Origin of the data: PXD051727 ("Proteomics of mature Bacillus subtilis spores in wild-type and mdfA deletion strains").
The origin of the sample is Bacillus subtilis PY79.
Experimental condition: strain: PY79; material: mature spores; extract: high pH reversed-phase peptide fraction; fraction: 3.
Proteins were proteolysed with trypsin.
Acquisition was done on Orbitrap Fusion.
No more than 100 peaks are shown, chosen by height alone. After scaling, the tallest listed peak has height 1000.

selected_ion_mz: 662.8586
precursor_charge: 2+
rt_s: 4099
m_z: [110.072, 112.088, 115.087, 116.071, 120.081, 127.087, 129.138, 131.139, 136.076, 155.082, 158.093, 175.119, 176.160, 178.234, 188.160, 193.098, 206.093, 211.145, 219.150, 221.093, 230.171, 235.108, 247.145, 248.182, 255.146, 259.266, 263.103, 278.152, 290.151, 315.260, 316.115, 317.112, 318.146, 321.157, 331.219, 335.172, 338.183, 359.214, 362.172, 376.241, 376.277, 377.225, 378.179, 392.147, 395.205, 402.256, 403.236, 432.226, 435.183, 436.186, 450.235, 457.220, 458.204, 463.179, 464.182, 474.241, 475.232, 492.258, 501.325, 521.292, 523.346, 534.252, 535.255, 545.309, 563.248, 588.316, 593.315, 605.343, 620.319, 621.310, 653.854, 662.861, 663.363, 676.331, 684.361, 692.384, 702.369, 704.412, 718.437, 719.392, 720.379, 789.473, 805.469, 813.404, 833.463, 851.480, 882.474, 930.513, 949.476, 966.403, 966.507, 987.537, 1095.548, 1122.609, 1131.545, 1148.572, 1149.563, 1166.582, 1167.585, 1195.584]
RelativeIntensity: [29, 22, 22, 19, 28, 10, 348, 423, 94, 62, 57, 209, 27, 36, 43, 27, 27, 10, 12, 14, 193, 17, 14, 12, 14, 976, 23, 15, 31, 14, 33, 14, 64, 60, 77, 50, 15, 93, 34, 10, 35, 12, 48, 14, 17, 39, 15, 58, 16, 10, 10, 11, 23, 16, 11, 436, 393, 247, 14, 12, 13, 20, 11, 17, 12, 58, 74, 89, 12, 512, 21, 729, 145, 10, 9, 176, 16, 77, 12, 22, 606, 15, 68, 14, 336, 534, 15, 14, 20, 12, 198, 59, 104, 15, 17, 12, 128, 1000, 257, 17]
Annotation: y1 +R at 175.119, y2 +Y at 338.183, y3 +G at 395.205, y4 +P at 492.258, y5 +L at 605.343, y6 +V at 704.412, y7 +F at 851.480, y8 +D at 966.507, b1 +(tmt)-E at 359.214, b2 +D at 474.241, b3 +F at 621.310, b4 +V at 720.379, b5 +L at 833.463, b6 +P at 930.513, b7 +G at 987.537, y1-NH3 at 158.093, y2-NH3 at 321.157, y3-NH3 at 378.179, y4-NH3 at 475.232, y5-NH3 at 588.316, y8-NH3 at 949.476, b4-H2O at 702.369, a1 at 331.219, a3 at 593.315, a4 at 692.384, a5 at 805.469, p-H2O(2+) at 653.854, p(2+) at 662.861, internal PG-CO at 127.087, internal PG at 155.082, internal GY-CO at 193.098, internal LP at 211.145, internal FV-CO at 219.150, internal GY at 221.093, internal DF-CO at 235.108, internal FV at 247.145, internal DF at 263.103, internal PGY at 318.146, internal DFV at 362.172, immonium R-NH3 at 112.088, immonium F at 120.081, immonium Y at 136.076, cleaved tag at 230.171, tag reporter at 129.138, tag reporter at 131.139, p(2+)+i at 663.363
First choice: (tmt)-EDFVLPGYR
P(correct): 99%
Chemical formula: C59[13C]4H94N13[15N]O17 | Mass error: +0.0 ppm | Intensity explained: 66% | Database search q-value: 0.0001 | Order taken from the database: none